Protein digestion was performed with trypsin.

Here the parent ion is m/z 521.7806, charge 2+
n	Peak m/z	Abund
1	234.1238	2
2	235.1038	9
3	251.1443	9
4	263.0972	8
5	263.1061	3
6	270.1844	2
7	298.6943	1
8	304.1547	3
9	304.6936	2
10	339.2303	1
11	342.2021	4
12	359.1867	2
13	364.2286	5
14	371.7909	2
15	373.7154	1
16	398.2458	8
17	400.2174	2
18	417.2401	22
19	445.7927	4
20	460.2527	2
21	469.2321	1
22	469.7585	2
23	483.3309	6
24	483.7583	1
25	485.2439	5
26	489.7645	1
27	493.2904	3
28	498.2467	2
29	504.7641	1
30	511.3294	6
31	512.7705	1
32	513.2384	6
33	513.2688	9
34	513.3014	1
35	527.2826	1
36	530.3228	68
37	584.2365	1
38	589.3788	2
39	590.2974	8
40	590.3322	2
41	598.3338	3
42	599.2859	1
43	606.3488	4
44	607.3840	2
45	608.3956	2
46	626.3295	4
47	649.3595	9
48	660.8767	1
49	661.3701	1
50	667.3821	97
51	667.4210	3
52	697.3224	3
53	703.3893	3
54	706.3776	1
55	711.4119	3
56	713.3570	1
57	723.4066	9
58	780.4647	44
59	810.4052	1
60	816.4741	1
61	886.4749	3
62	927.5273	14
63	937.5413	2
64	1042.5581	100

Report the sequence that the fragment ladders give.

Precursor neutral mass is 1041.547 Da (m/z 521.7806, charge state 2+).

y ladder, read from the C-terminal end, beginning with water plus a proton (19.018):
y2 304.1547: +285.1369 = maybe E + R, or V + W; order not shown
y3 417.2401: +113.0854 = L/I
y4 530.3228: +113.0827 = L/I
y5 667.3821: +137.0593 = H
y6 780.4647: +113.0826 = L/I
y7 927.5273: +147.0626 = F
Interval from the last y ion to the full peptide (MH+): 115.03 = D

Starting from a proton (1.007), the b series reads from the N-terminus:
b2 263.0972: +262.0899 = maybe D + F, or M + M; order not shown
b4 513.2384: +250.1412 = maybe H + L/I; order not shown
b5 626.3295: +113.0911 = L/I
Remaining mass between the last b ion and MH+ - H2O: 398.21 = an unread stretch

So far the sequence reads DFLHLL[285.1369 Da], with masses in place of the unread parts. L stands for leucine or isoleucine, which have the same mass.

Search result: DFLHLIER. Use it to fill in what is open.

The gap of 285.1369 is ER, calculated 285.144.
Whole peptide: calculated 1041.561 Da, measured 1041.547.

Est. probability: 0.99
Identified fragments: a2 at 235.1038 | b2 at 263.0972 | y2 at 304.1547 | int(LHL) at 364.2286 | y3-NH3 at 400.2174 | y3 at 417.2401 | a4 at 485.2439 | p-H2O++ at 512.7705 | b4 at 513.2384 | p-NH3++ at 513.2688 | y4-NH3 at 513.3014 | y4 at 530.3228 | b5 at 626.3295 | y5 at 667.3821 | y6 at 780.4647 | y7 at 927.5273 | p at 1042.5581
Probably co-isolated: RIQIPDYAHLLPK [z=3] - b3 at 398.2458 | b4 at 511.3294 | y5 at 607.3840 | b6 at 723.4066